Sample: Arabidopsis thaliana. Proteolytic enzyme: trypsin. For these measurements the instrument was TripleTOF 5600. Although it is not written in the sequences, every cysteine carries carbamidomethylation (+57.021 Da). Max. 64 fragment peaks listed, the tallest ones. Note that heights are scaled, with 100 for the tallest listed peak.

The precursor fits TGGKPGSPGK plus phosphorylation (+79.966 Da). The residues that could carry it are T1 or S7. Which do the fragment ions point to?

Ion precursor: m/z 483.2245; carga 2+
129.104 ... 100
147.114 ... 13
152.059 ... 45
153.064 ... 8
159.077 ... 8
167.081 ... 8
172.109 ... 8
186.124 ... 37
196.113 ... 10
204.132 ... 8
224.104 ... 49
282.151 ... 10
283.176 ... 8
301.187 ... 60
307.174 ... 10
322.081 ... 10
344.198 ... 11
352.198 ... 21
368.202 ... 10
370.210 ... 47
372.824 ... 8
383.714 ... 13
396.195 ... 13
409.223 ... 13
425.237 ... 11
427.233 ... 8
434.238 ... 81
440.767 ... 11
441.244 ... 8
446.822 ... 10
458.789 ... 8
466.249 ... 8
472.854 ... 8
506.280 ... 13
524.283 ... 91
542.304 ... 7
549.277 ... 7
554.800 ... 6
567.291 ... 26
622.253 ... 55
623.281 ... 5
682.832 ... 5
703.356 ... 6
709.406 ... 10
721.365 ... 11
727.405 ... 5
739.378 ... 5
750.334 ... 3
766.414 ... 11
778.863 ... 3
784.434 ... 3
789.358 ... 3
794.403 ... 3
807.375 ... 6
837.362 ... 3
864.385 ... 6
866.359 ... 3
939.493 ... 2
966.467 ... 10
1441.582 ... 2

Fits S7, not T1: b(2) at 159.077, b(4) at 344.198 and y(6) at 622.253. The site is S7: TGGKPGS(ph)PGK.

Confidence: 99%
Explained peaks:
* 147.114 = y(1)
* 159.077 = b(2)
* 186.124 = y(2)-H2O
* 204.132 = y(2)
* 283.176 = y(3)-H2O
* 301.187 = y(3)
* 322.081 = int(PGS(ph))
* 344.198 = b(4)
* 370.210 = y(4)-H3PO4
* 383.714 = y(9)-H3PO4^2
* 427.233 = y(5)-H3PO4
* 434.238 = prec-H3PO4^2
* 441.244 = b(5)
* 524.283 = y(6)-H3PO4
* 567.291 = b(7)-H3PO4
* 622.253 = y(6)
* 709.406 = y(8)-H3PO4
* 721.365 = b(9)-H3PO4
* 766.414 = y(9)-H3PO4
* 789.358 = y(8)-H2O
* 807.375 = y(8)
* 864.385 = y(9)